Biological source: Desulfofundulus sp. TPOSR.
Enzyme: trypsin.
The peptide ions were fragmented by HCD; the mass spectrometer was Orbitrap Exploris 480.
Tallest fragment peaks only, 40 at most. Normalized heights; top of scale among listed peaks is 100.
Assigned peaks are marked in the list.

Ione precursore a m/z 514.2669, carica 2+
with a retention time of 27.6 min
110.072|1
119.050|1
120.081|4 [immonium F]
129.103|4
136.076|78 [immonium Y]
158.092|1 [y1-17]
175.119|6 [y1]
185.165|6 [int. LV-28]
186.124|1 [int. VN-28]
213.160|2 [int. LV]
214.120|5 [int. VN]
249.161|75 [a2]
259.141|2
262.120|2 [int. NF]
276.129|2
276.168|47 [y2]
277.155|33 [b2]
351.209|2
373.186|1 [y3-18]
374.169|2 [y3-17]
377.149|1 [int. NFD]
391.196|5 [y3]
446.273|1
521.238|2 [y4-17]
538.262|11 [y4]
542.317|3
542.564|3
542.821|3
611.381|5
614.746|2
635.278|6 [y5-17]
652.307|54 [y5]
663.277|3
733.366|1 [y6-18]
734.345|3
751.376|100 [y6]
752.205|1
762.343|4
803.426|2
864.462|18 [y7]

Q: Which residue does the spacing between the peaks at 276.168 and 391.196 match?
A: The gap equals 115.028 and corresponds to aspartate (D), which has a residue mass of 115.027.

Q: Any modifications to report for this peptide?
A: No, there is none to report.

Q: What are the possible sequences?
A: YLVNFDTR
Estimated confidence: confident

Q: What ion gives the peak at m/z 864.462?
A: The signal at m/z 864.462 corresponds to y7, namely the last 7 residues (LVNFDTR), charge 1+.

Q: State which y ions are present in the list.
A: y1, y2, y3, y4, y5, y6 and y7.

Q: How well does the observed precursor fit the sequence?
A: +5.6 ppm, based on a calculated m/z of 514.2640.

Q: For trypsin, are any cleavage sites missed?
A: No missed sites.